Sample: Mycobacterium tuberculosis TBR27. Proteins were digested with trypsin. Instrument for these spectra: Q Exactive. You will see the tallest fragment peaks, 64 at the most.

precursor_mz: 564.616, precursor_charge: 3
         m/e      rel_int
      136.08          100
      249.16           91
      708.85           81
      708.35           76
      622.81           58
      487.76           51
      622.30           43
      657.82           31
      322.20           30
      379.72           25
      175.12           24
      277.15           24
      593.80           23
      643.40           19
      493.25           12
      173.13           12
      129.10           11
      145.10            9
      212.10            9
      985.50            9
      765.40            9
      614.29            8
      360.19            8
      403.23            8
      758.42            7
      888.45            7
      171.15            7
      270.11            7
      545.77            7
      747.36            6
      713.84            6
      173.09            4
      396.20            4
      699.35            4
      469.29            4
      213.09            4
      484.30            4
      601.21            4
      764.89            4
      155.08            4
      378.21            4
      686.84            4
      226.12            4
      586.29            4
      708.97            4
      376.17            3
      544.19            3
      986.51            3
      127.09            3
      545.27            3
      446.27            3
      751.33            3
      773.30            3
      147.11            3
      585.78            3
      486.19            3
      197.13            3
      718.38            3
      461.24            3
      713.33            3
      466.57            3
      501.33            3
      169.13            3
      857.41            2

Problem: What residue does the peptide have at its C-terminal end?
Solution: R (arginine).

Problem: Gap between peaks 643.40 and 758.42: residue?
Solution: For a gap of 115.02, the match is aspartate (D), with residue mass 115.03.

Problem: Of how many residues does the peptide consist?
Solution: Number of residues: 16.

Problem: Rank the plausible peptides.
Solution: YLTAGPDTDDAAAVRR [0.99]

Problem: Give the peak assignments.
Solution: 175.12: y1 +R, 501.33: y4 +AVR, 643.40: y6 +AA, 322.20: y6^2+, 758.42: y7 +D, 379.72: y7^2+, 487.76: y9^2+ +TD, 545.27: y10^2+ +D, 593.80: y11^2+ +P, 622.30: y12^2+ +G, 657.82: y13^2+ +A, 708.35: y14^2+ +T, 764.89: y15^2+ +L, 277.15: b2 +YL, 378.21: b3 +T, 484.30: y4-NH3, 699.35: y14-H2O^2+, 360.19: b3-H2O, 249.16: a2, 127.09: int GP-CO, 145.10: int TA-CO, 155.08: int GP, 173.09: int TA, 213.09: int PD, 226.12: int AGP, 270.11: int GPD, 544.19: int PDTDD, 136.08: Y immonium, 622.81: y12^2+ 13C, 708.85: y14^2+ 13C